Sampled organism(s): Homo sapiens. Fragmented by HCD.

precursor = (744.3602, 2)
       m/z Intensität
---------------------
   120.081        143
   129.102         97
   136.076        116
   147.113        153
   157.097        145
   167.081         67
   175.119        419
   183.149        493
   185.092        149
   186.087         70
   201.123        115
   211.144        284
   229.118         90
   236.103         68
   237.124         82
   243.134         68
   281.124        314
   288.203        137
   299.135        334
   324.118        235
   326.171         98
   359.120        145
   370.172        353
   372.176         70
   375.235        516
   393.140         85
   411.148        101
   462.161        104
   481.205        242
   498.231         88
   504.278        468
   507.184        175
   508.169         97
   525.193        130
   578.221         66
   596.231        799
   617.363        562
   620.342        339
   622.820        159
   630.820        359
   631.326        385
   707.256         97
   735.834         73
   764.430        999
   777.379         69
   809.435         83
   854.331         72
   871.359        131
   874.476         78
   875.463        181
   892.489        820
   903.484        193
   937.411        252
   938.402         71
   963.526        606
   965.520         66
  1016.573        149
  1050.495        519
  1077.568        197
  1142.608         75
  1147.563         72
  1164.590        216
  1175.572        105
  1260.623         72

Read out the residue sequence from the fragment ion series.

Converting the precursor at m/z 744.3602 (2+) to neutral mass gives 1486.706 Da.

y ions read from the C-terminal end; the starting point is water plus a proton (19.018):
y1 175.119: +156.101 = R
y2 288.203: +113.084 = L/I
y3 375.235: +87.032 = S
y4 504.278: +129.043 = E
y5 617.363: +113.085 = L/I
y6 764.430: +147.067 = F
y7 892.489: +128.059 = Q
y8 963.526: +71.037 = A
y9 1077.568: +114.042 = N
y10 1164.590: +87.022 = S
Last y -> MH+ (whole peptide): 323.12 = possibly H + W (order not shown)

The b series goes from the N-terminus, and its starting value is a proton (1.007):
b? 324.118: +323.111 = possibly C(+57.02) + Y (order not shown)
b? 411.148: +87.030 = S
b? 525.193: +114.045 = N
b? 596.231: +71.038 = A
b? 871.359: +275.128 = possibly F + Q, or K + M(+15.99) (order not shown)

Sequence with mass gaps: {323.111}SNAQFLESLR. Read L as L or I.

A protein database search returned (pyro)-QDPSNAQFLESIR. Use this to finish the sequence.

The gap of 323.111 is (pyro)-QDP, calculated 323.112.
Peptide mass: 1486.705 Da (calculated).

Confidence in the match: high, 99%
What each peak is: Imm-F = 120.081, internal PS-28 = 157.097, internal PS-18 = 167.081, y1 = 175.119, internal PS = 185.092, internal NA = 186.087, internal SI = 201.123, internal LE = 243.134, internal PSN-18 = 281.124, y2 = 288.203, internal PSN = 299.135, b3 = 324.118, internal PSNA = 370.172, y3 = 375.235, b4-18 = 393.140, b4 = 411.148, internal PSNAQ = 498.231, y4 = 504.278, b5-18 = 507.184, b5-17 = 508.169, b5 = 525.193, b6-18 = 578.221, b6 = 596.231, y5 = 617.363, y11-17^2 = 622.820, y11^2 = 631.326, b7-17 = 707.256, y6 = 764.430, b8-17 = 854.331, b8 = 871.359, y7-18 = 874.476, y7-17 = 875.463, y7 = 892.489, y8 = 963.526, y9 = 1077.568, y10 = 1164.590